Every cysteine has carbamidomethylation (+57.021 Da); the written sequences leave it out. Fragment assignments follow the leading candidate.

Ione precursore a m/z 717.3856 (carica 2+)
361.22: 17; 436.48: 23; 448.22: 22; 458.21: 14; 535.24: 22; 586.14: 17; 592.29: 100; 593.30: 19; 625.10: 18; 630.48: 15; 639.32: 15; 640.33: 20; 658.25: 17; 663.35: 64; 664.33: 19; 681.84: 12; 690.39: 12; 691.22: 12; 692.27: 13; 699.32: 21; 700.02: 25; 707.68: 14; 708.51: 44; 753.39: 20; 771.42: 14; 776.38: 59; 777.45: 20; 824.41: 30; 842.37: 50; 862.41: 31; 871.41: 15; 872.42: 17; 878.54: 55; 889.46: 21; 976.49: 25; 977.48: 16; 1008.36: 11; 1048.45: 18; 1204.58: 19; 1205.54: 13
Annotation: {"361.22": "y(3)+ +SVR", "448.22": "y(4)+ +S", "535.24": "y(5)+ +S", "592.29": "y(6)+ +G", "663.35": "y(7)+ +A", "776.38": "y(8)+ +L", "889.46": "y(9)+ +I", "976.49": "y(10)+ +S", "1204.58": "y(12)+ +DL", "458.21": "b(4)+", "658.25": "b(6)+ +SI", "771.42": "b(7)+ +L", "842.37": "b(8)+ +A", "872.42": "y(9)-NH3+", "640.33": "b(6)-H2O+", "753.39": "b(7)-H2O+", "824.41": "b(8)-H2O+", "871.41": "y(9)-H2O+ or a(9)+", "708.51": "precursor-H2O++", "593.30": "y(6)+ iso1", "664.33": "y(7)+ iso1", "777.45": "y(8)+ iso1", "977.48": "y(10)+ iso1", "1205.54": "y(12)+ iso1"}
Best hit: TQDLSILAGSSSVR
Estimated probability: 99%
Alternatives: none found
Molecular formula: C59H104N18O23
Calculated mass: 1432.7522 Da
Precursor error: +3.1 ppm
Intensity explained: 68%
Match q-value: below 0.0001
Source protein: Glucose-1-phosphate adenylyltransferase subunit GlgD (glgD, A0AAC9QTD6)
Organism: Eubacterium limosum
Order not fixed by the main ion series: T1-Q2, D3-L4, S12-R14

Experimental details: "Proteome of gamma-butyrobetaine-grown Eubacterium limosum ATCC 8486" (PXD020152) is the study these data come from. Source species: Eubacterium limosum. Experimental condition: strain: ATCC 8486; genome: CP019962.1; material: cells; treatment: gamma-butyrobetaine as growth substrate; dose: 50 mM; medium: defined anaerobic low salt medium. enzyme=trypsin. Instrument = Orbitrap Fusion. Fragment m/z values are accurate only to about 0.5.